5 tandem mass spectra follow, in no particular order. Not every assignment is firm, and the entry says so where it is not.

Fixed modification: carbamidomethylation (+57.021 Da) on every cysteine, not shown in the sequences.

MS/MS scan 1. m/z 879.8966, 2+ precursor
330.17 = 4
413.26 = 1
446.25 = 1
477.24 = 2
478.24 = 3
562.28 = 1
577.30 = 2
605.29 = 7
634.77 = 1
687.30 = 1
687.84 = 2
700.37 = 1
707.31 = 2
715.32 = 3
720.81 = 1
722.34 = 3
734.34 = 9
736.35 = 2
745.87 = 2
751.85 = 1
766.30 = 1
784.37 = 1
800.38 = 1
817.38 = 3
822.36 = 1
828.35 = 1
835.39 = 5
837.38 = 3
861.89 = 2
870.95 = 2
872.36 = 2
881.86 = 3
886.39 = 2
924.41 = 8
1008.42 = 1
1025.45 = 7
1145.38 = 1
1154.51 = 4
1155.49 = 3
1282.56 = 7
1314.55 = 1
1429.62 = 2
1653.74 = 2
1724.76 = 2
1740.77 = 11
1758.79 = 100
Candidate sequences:
- DK[hydroxyisobutyryl]FQETSDEFEAAR, probability 0.90
Annotation: 330.17 b_2; 477.24 b_3; 577.30 a_4; 605.29 b_4; 715.32 y_12++; 722.34 y_6; 734.34 b_5; 817.38 b_6-H2O; 835.39 b_6; 837.38 y_7; 924.41 y_8; 1008.42 y_9-NH3; 1025.45 y_9; 1154.51 y_10; 1282.56 y_11; 1429.62 y_12; 1758.79 parent

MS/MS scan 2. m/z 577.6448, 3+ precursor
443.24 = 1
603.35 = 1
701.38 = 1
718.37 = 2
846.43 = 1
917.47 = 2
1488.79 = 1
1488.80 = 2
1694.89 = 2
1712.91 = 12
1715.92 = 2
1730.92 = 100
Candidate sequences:
- ELHAHLLAQDK[hydroxyisobutyryl]QNK, probability 0.35
Annotation: 603.35 y_4; 701.38 b_6; 718.37 y_5; 846.43 y_6; 917.47 y_7; 1488.79 y_12; 1730.92 parent

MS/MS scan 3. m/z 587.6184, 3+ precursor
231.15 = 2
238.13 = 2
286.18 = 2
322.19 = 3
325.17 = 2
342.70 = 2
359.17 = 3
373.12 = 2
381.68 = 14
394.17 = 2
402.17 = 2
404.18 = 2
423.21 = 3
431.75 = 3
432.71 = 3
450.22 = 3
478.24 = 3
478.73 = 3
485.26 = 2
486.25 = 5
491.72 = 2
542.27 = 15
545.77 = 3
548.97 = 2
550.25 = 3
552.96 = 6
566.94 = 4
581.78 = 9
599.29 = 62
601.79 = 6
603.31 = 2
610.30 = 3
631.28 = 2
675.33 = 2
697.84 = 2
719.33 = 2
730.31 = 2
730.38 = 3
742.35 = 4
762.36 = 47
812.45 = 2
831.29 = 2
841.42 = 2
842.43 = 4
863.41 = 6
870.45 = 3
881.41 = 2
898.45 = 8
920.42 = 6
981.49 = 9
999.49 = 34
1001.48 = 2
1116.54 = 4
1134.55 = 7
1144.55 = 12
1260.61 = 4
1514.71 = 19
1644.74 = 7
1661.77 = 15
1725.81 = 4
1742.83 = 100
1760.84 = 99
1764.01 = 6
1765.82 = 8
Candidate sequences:
- VFDHK[hydroxyisobutyryl]QGTYGGYFR, probability 0.90
Annotation: 322.19 y_2; 381.68 y_6++; 423.21 y_7-H2O++; 485.26 y_3; 542.27 y_4; 581.78 b_9++; 599.29 y_5; 610.30 b_10++; 762.36 y_6; 841.42 b_6; 863.41 y_7; 870.45 a_7; 881.41 b_7-NH3; 898.45 b_7; 920.42 y_8; 981.49 b_8-H2O; 999.49 b_8; 1144.55 b_9-H2O; 1514.71 y_12; 1644.74 y_13-NH3; 1661.77 y_13; 1760.84 parent

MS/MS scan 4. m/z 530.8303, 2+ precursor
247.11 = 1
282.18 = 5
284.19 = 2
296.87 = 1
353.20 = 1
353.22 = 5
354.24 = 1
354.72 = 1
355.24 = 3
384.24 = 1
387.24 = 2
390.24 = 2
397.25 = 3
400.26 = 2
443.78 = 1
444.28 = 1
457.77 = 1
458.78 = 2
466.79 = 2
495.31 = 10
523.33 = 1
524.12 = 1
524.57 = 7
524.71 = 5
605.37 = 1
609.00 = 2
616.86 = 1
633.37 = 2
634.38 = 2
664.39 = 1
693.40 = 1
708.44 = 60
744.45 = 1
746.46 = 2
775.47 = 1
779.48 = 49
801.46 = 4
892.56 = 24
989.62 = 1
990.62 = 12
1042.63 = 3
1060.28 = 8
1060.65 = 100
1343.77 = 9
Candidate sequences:
- APLAPK[hydroxyisobutyryl]HIK, probability 0.90
Annotation: 282.18 b_3; 353.22 b_4; 354.72 y_5++; 390.24 y_6++; 397.25 y_3; 457.77 b_8++; 495.31 y_8++; 708.44 y_5; 779.48 y_6; 801.46 b_7; 892.56 y_7; 989.62 y_8; 1060.65 parent

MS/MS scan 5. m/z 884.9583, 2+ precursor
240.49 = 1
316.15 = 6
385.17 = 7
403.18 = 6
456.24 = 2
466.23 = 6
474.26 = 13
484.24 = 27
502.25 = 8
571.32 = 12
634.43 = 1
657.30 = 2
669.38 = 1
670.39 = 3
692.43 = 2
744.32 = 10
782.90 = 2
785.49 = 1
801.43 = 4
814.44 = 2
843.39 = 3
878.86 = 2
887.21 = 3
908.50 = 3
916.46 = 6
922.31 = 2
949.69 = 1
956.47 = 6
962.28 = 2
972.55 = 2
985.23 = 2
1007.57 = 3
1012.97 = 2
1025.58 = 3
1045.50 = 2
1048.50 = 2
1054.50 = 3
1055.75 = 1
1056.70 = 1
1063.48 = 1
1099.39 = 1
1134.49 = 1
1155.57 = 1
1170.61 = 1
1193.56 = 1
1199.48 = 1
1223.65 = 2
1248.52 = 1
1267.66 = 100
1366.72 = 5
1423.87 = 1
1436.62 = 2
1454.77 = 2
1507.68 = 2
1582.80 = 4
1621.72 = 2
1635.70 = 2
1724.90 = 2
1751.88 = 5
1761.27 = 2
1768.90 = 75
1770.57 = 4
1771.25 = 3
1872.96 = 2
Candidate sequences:
- SVESVPK[hydroxyisobutyryl]LVSEYMSK, probability 0.90
Annotation: 316.15 b_3; 385.17 b_4-H2O; 403.18 b_4; 474.26 a_5; 484.24 b_5-H2O; 502.25 b_5; 657.30 y_5; 744.32 y_6; 782.90 y_13-H2O++; 843.39 y_7; 908.50 b_8-H2O; 956.47 y_8; 1007.57 b_9-H2O; 1025.58 b_9; 1170.61 y_9; 1223.65 b_11-H2O; 1267.66 y_10; 1366.72 y_11; 1582.80 y_13; 1768.90 parent

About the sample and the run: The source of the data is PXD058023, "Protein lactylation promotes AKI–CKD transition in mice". Species: Mus musculus. The study asks whether protein lactylation drives the transition from acute kidney injury to chronic kidney disease in mice. Severe and moderate ischemic AKI models (35 or 25 min bilateral renal ischemia) were compared, and the lactylome of kidney tissue was profiled over time after injury. Proteins were subjected to digestion with trypsin. The instrument was timsTOF Pro. Fragment peaks have been charge-reduced to 1+ wherever their charge could be determined.